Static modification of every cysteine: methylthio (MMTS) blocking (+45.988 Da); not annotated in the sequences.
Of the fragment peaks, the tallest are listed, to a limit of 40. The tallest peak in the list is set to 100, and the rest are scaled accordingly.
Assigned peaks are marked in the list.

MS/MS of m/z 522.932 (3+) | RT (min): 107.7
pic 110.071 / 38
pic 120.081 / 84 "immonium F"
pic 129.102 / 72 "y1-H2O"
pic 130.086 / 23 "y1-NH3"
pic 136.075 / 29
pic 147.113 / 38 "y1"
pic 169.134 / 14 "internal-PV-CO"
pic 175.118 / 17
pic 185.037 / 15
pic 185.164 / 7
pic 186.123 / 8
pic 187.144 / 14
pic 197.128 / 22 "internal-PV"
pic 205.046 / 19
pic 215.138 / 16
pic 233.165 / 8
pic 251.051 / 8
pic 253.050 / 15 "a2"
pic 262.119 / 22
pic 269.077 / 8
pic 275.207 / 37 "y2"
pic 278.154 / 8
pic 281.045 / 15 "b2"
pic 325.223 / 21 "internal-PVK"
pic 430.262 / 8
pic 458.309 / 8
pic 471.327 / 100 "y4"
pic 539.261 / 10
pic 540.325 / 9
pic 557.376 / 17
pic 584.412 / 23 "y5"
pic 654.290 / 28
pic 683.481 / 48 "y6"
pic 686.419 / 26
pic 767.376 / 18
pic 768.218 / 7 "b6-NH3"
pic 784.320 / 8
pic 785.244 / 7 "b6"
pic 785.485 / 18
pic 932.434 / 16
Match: MCFENNVVIPVKK [0.99]
Formula: C69H115N17O18S3; Bonds covered: 7 of 12; Species: Saccharomyces cerevisiae

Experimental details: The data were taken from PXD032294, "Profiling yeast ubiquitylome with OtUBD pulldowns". The analysed material came from Saccharomyces cerevisiae. Recorded for this sample: material: whole cell lysate, affinity pulldown eluate; medium: YPD; time: mid-exponential phase. enzyme=trypsin. The mass spectrometer was Q Exactive.